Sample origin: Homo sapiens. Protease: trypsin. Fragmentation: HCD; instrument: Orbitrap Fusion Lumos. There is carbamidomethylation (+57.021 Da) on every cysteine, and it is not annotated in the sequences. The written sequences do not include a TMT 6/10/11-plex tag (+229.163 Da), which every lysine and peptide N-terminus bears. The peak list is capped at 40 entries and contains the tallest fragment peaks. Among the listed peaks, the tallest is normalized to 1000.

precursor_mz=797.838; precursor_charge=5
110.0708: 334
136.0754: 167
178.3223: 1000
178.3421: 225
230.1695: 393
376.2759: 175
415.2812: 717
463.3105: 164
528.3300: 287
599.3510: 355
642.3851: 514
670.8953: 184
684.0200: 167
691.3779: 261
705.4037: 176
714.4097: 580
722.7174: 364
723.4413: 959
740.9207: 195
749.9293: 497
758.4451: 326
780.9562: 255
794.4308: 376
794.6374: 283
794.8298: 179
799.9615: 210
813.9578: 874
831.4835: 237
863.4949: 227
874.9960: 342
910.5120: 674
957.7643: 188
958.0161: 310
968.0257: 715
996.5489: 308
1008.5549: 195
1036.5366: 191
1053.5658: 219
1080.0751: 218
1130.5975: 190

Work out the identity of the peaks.
110.0708 → imm. H
230.1695 → tag ion
415.2812 → b3^2
528.3300 → b5^2
642.3851 → b7^2
670.8953 → b8^2
691.3779 → y16^3
705.4037 → b9-H2O^2
714.4097 → b9^2
722.7174 → b16^3
723.4413 → y10^2
740.9207 → b10-H2O^2
749.9293 → b10^2
780.9562 → y11^2
794.4308 → precursor-NH3^5
794.6374 → precursor-NH3^5 13C
813.9578 → b11^2
831.4835 → y12^2
863.4949 → b12^2
874.9960 → y13^2
910.5120 → y14^2
968.0257 → y15^2
1080.0751 → y17^2
1130.5975 → y18^2

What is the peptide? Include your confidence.
KIEPELDGSAQVTSHDASTN[Deamidated]GLINFIKQQR (0.90)

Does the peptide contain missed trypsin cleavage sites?
The sequence shows 2: after K1 and K27.

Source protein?
Glucose-6-phosphate isomerase (GPI, P06744), residues 524 to 553.